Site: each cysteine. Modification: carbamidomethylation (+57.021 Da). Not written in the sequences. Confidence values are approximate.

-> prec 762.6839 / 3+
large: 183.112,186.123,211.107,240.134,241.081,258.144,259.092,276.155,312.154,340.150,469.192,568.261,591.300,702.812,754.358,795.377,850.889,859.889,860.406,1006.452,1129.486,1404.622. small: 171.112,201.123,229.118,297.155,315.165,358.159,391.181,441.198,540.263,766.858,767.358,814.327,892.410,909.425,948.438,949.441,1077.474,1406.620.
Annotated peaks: {"276.155": "y2 +EK", "391.181": "y3 +D", "591.300": "y5 +SI", "754.358": "y6 +Y", "948.438": "y8 +GH", "1077.474": "y9 +E", "1404.622": "y12 +PTE", "702.812": "y12++", "795.377": "y14++ +GK", "859.889": "y15++ +E", "909.425": "y16++ +V", "211.107": "b2 +[-17.0265]-QV", "340.150": "b3 +E", "469.192": "b4 +E", "568.261": "b5 +V", "258.144": "y2-H2O", "850.889": "y15-H2O++", "183.112": "a2", "312.154": "a3", "441.198": "a4", "540.263": "a5", "186.123": "internal GK", "201.123": "internal SI", "229.118": "internal VE", "241.081": "internal EE-H2O", "259.092": "internal EE", "297.155": "internal EGK-H2O", "315.165": "internal EGK", "358.159": "internal VEE", "949.441": "y8 13C"}
Assignment: [-17.0265]-QVEEVEGKPTEEGHYSIDEK [99%]
Formula: C98H148N24O39 | Protein: Protein translocase subunit SecA (secA, Q9LCT3) | Location: 249-268 | Species: Pseudomonas aeruginosa | Observed mass: 2285.030 Da

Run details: Sample source (organism): Pseudomonas aeruginosa PAO1. Sample conditions: material: cells; medium: M9 minimal medium; time: 16 h (mid-log phase). The protein sample was treated with trypsin for digestion. Which instrument? Q Exactive.